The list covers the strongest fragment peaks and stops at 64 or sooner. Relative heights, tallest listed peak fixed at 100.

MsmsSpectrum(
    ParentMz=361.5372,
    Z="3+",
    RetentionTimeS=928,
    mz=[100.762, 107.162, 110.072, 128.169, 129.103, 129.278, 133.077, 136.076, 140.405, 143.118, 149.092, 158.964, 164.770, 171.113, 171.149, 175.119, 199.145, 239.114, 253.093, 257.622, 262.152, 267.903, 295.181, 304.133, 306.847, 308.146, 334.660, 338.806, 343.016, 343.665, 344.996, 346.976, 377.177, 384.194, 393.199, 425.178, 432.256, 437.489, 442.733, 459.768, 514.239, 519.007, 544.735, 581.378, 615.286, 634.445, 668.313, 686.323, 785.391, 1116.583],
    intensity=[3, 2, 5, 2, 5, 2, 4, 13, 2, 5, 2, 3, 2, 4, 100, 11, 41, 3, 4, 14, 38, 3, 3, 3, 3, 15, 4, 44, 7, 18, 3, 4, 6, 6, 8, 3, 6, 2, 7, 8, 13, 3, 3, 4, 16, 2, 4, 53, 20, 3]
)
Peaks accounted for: 175.12 [y1]; 262.15 [y2]; 377.18 [y3]; 514.24 [y4]; 257.62 [y4^2+]; 615.29 [y5]; 308.15 [y5^2+]; 686.32 [y6]; 343.67 [y6^2+]; 785.39 [y7]; 393.20 [y7^2+]; 442.73 [y8^2+]; 199.15 [b2]; 668.31 [y6-H2O]; 334.66 [y6-H2O^2+]; 384.19 [y7-H2O^2+]; 171.15 [a2]; 143.12 [int. VA-CO]; 171.11 [int. VA]; 239.11 [int. TH]; 253.09 [int. HD]; 425.18 [int. ATHD]; 110.07 [immonium H]
Best match: VVVVATHDSR (99%)
Modified residues: none | Calculated mass: 1081.5880 Da | Precursor error: +1.6 ppm | Explained intensity: 74% | Cleavages seen: 8 of 9 | Measured neutral mass: 1081.590 Da | Stretches of unproven order: none

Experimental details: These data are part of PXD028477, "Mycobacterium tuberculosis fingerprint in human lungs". Organisms in this study: Homo sapiens and Mycobacterium tuberculosis H37Rv. Recorded for this sample: material: exhaled breath condensate; extract: total protein, trypsin digest. Cleaved with trypsin. Measured on Q Exactive HF-X.